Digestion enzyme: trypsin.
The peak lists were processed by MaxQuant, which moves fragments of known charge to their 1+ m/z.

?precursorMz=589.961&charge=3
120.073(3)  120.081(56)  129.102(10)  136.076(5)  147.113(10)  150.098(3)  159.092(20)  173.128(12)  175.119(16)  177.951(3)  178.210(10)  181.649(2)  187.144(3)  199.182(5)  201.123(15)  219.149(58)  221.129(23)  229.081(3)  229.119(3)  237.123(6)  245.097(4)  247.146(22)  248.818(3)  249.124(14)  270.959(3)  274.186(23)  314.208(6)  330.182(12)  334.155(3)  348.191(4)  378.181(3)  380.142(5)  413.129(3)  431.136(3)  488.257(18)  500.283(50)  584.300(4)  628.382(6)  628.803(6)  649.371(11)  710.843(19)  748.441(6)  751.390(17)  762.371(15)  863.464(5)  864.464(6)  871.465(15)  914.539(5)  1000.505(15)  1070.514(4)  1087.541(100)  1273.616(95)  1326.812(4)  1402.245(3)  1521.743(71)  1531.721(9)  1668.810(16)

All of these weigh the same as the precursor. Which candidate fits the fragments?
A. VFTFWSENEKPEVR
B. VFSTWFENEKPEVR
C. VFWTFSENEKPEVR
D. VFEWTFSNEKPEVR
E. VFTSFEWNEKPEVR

Best fit: A
Totals of matched b and y ions: 13 for A, 9 for B, 10 for C, 8 for D and 10 for E.

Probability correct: 99%
What each peak is: y1 = 175.119; y2 = 274.186; y4 = 500.283; y5 = 628.382; y7 = 871.465; y8 = 1000.505; y9 = 1087.541; y10 = 1273.616; y11^2 = 710.843; y12 = 1521.743; y13 = 1668.810; b2 = 247.146; b3 = 348.191; y9-NH3 = 1070.514; y10-NH3^2 = 628.803; b3-H2O = 330.182; a2 = 219.149; int EV-CO = 201.123; int FT-CO = 221.129; int EV = 229.119; int FT = 249.124; int FW = 334.155; imm. F = 120.081; imm. W = 159.092